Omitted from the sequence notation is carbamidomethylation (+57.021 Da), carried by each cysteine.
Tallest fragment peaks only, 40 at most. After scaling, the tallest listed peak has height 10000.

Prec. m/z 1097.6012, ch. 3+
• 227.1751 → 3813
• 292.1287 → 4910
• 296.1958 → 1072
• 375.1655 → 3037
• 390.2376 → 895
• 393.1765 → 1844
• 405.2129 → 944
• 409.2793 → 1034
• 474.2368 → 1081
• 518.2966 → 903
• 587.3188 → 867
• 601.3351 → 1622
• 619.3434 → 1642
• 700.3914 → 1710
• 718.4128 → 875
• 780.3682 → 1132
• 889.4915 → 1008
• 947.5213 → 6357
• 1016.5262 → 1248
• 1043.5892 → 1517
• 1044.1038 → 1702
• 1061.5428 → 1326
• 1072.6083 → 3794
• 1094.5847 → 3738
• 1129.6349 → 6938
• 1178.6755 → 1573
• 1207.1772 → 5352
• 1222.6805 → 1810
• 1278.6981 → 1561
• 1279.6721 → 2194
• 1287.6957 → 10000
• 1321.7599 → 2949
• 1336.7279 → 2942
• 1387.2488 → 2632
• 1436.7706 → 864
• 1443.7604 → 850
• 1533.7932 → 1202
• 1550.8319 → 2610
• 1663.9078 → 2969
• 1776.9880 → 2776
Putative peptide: LIYQTVCGVNGPLVILNDVKFPQFSEIVK
Probability correct: 0.99
PTMs: only the fixed ones | Precursor error: +1.0 ppm | Explained intensity: 63% | Bond coverage: 16 of 28 | Measured neutral mass: 3289.782 Da
Peak labels:
- y8, 947.52
- y9, 1094.58
- y10, 1222.68
- y11, 1321.76
- y12, 1436.77
- y13, 1550.83
- y14, 1663.91
- y15, 1776.99
- y18(2+), 1043.59
- y21(2+), 1178.68
- y22(2+), 1207.18
- y24(2+), 1336.73
- y25(2+), 1387.25
- b2, 227.18
- b3, 390.24
- b4, 518.30
- b5, 619.34
- b6, 718.41
- y13-17, 1533.79
- b5-18, 601.34
- b9-18, 1016.53
- internal YQ, 292.13
- internal YQT-18, 375.17
- internal YQT, 393.18
- internal IYQ, 405.21

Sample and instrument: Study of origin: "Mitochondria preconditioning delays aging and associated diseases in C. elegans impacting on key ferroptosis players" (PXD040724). The sample was sourced from Caenorhabditis elegans. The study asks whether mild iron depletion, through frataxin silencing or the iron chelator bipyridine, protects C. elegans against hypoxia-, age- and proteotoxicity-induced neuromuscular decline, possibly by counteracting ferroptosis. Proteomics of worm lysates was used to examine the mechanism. About 4000 worms per sample lysed with a TissueLyser II, in-solution tryptic digestion, micro-SPE clean-up, LC-MS/MS on a Q Exactive. Sample details: material: whole worms; extract: tryptic digest of worm lysate. The proteins were cleaved with trypsin. The measurements were made on Q Exactive.